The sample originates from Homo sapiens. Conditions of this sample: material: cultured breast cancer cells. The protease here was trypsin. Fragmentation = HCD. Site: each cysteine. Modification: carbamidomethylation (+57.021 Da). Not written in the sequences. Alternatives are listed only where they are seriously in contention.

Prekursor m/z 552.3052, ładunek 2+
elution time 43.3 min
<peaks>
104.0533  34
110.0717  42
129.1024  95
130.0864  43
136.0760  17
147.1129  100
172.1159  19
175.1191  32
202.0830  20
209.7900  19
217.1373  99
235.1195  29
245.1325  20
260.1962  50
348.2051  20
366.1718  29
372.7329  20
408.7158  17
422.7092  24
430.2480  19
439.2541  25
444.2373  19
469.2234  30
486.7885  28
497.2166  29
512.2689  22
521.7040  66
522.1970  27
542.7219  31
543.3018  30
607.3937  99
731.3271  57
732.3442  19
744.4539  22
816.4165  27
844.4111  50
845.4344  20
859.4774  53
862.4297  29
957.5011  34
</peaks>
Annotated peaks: 147.1129: y1 | 260.1962: y2 | 607.3937: y5 | 744.4539: y6 | 372.7329: y6++ | 859.4774: y7 | 430.2480: y7++ | 486.7885: y8++ | 245.1325: b2 | 497.2166: b4 | 731.3271: b6 | 366.1718: b6++ | 844.4111: b7 | 422.7092: b7++ | 957.5011: b8 | 129.1024: y1-H2O | 130.0864: y1-NH3 | 217.1373: a2 | 469.2234: a4 | 816.4165: a7 | 543.3018: precursor-H2O++ | 235.1195: HP internal | 348.2051: PHI internal | 104.0533: imm(M) | 110.0717: imm(H)
Likeliest peptide: MLDHPHIIK
Estimated confidence: 99%
Modified residues: none
Elemental formula: C50H82N14O12S
Monoisotopic mass: 1102.5957 Da
Explained intensity: 74%
Neutral mass: 1102.596 Da